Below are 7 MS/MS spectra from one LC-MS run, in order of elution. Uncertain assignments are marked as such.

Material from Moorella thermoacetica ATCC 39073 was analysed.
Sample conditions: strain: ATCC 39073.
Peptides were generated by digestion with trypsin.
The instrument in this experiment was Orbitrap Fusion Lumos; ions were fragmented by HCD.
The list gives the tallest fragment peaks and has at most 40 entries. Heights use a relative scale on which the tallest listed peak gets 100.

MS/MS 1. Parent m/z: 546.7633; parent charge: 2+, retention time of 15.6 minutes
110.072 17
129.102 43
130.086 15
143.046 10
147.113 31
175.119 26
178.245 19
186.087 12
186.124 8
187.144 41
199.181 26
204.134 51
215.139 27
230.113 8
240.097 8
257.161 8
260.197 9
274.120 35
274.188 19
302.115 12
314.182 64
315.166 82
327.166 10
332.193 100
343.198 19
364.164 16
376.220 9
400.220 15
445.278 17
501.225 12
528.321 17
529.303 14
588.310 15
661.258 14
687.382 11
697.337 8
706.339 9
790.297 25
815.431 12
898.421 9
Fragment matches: y1+ at 175.119, y5+ at 588.310, y7+ at 815.431, y6+ at 687.382
Likeliest peptide: M[+15.9949]EQVNEVAR with an M+1 precursor
Conf.: 0.80
Alternatives: n/a
Measured neutral mass: 1091.512 Da (M+1 peak)

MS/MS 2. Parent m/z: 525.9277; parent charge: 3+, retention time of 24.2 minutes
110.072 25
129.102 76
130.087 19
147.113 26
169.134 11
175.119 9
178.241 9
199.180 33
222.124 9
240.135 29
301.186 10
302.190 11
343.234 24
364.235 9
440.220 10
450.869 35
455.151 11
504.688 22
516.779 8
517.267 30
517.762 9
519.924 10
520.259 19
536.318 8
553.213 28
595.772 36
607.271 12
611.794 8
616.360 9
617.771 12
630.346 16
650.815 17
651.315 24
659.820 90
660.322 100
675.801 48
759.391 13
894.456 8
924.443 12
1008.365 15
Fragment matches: y13++ iso1 at 660.322, y13++ at 659.820, y1-H2O+ at 129.102, b2-H2O+ at 240.135, y1+ at 147.113, b6-H2O+ at 651.315, parent-NH3+++ at 520.259, y1-NH3+ at 130.087, y13-H2O++ at 650.815, y3+ at 301.186, parent-H2O+++ at 519.924
Likeliest peptide: EKPQEGEVIAVGPGK, carrying a calcium ion in place of two protons (+37.947 Da) at an undetermined site
Conf.: 0.40
Alternatives: n/a
Measured neutral mass: 1574.761 Da

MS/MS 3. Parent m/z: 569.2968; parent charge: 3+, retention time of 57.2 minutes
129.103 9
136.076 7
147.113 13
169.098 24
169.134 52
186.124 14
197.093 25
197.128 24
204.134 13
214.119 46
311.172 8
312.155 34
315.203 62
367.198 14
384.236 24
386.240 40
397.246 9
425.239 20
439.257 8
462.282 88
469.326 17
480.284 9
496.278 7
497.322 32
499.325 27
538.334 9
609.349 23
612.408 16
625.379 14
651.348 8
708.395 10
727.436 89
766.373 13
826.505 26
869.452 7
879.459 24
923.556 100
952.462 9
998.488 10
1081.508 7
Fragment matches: b5+ at 497.322, b4+ at 384.236, a5+ at 469.326, y2-H2O+ at 186.124, y3+ at 367.198, b6+ at 625.379, y2+ at 204.134, y1+ at 147.113, b9+ at 998.488, y6+ at 708.395, y1-H2O+ at 129.103, y4+ at 480.284, y8+ at 952.462, immonium Y at 136.076, b8+ at 869.452, y9+ at 1081.508
Likeliest peptide: RGLGIQEDEVELYGK
Conf.: 0.99
Alternatives: n/a
Measured neutral mass: 1704.869 Da
Specificity: one end was not made by the enzyme

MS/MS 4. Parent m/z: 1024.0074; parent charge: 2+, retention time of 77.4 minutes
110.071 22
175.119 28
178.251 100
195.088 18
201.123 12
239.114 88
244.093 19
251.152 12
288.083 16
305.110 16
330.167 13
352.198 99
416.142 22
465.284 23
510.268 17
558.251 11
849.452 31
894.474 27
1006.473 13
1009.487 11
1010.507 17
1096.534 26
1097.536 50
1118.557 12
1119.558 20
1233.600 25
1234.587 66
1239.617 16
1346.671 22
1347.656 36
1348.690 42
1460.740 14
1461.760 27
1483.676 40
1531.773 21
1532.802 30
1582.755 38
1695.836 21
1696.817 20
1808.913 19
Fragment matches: y10+ iso1 at 1097.536, y1+ at 175.119, y8+ at 894.474, y10+ at 1096.534, y11+ at 1233.600, immonium H at 110.071, b4+ at 416.142, y12+ at 1346.671, y4+ at 510.268, b3+ at 288.083, y9+ at 1009.487
Likeliest peptide: GDDQVALLHSDAALETFSR with an M+2 precursor
Conf.: 0.99
Alternatives: n/a
Measured neutral mass: 2046.000 Da (M+2 peak)

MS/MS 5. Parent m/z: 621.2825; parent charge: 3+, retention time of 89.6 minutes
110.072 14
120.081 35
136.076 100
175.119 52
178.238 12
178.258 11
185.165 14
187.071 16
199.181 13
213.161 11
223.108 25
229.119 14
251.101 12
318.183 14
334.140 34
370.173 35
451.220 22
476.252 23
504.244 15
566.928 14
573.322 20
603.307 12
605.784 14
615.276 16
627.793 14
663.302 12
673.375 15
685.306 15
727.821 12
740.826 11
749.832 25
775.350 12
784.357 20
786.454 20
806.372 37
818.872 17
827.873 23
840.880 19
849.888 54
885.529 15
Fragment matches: immonium Y at 136.076, y16++ at 849.888, y1+ at 175.119, y15++ at 806.372, a2+ at 223.108, y14++ at 749.832, y5+ at 573.322, y16-H2O++ at 840.880, EG internal at 187.071, parent-H2O+++ at 615.276, y13++ at 685.306, y16+++ at 566.928, b2+ at 251.101, y14-H2O++ at 740.826
Likeliest peptide: YSLEDVAGVSTEGPLMR plus a calcium ion in place of two protons (+37.947 Da), site not determined
Conf.: 0.25
Alternatives: n/a
Measured neutral mass: 1860.826 Da

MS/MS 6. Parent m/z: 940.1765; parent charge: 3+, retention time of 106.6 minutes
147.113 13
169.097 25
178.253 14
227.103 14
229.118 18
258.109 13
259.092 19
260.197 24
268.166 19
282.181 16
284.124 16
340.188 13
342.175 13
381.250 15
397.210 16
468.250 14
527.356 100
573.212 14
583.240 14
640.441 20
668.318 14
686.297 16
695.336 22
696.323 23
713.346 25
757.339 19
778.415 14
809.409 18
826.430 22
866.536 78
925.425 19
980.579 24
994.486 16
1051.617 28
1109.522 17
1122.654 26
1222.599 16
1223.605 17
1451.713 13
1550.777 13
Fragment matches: y5+ at 527.356, y8+ at 866.536, y10+ at 1051.617, y11+ at 1122.654, b6+ at 713.346, y9+ at 980.579, y2+ at 260.197, b6-NH3+ at 696.323, b7+ at 826.430, b6-H2O+ at 695.336, y6+ at 640.441, b2+ at 259.092, LPG internal at 268.166, b7-NH3+ at 809.409, ELPG internal at 397.210, LPGL internal at 381.250, PE internal at 227.103, b5-NH3+ at 583.240, INN internal at 342.175, PEL internal at 340.188, QE internal at 258.109, y1+ at 147.113
Likeliest peptide: EEINNLILEGQEEALAANPELPGLIK with an M+1 precursor
Conf.: 0.90
Alternatives: n/a
Measured neutral mass: 2817.508 Da (M+1 peak)

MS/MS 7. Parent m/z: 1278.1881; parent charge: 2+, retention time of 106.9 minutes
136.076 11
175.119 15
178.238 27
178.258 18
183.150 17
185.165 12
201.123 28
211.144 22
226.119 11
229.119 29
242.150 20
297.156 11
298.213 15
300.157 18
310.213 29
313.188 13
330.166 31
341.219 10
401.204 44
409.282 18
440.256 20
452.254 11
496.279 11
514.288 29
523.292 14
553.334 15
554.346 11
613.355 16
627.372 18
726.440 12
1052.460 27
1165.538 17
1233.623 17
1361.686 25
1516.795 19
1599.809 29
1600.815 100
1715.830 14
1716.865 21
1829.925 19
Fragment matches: y15+ at 1600.815, b4+ at 401.204, b3+ at 330.166, b5+ at 514.288, y12+ at 1361.686, DLA internal at 300.157, b6+ at 627.372, y10+ at 1233.623, LAI internal at 298.213, y1+ at 175.119, y16+ at 1715.830, b7+ at 726.440, AGP internal at 226.119, b5-H2O+ at 496.279, immonium Y at 136.076, PAAG internal at 297.156
Likeliest peptide: TDLAILVLDPAAGAGPYELELQQ[+0.9840]R with an M+1 precursor
Conf.: 0.50
Alternatives: TDLAILVLDPAAGAGPYELELQ[+0.9840]QR with an M+1 precursor, probability 0.40
Measured neutral mass: 2554.362 Da (M+1 peak)